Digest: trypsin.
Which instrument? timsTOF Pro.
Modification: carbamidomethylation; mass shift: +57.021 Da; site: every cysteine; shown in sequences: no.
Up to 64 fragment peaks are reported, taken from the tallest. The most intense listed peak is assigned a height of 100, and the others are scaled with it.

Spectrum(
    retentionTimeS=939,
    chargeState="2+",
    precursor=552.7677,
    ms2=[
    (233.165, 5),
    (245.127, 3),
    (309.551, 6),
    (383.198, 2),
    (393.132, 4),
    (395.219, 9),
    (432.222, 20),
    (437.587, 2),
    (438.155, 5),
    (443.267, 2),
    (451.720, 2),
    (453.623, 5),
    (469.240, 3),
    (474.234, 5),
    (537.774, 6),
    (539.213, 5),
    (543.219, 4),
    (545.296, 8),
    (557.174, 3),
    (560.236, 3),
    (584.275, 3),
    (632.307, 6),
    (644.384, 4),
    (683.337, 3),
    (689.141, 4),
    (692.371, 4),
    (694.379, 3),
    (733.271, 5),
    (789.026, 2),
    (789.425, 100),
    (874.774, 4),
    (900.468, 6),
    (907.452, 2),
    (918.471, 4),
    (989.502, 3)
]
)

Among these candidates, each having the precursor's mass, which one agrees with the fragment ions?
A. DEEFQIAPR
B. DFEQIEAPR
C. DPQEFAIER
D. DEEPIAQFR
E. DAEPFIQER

Answer: E
How many b and y ions does each candidate match? 1 for A, 1 for B, 1 for C, 1 for D and 8 for E.

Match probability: 99%
Labelled peaks:
| m/z | ion |
|---|---|
| 245.127 | int(PF) |
| 395.219 | y6++ |
| 432.222 | y3 |
| 545.296 | y4 |
| 560.236 | b5 |
| 692.371 | y5 |
| 789.425 | y6 |
| 900.468 | y7-H2O |
| 918.471 | y7 |
| 989.502 | y8 |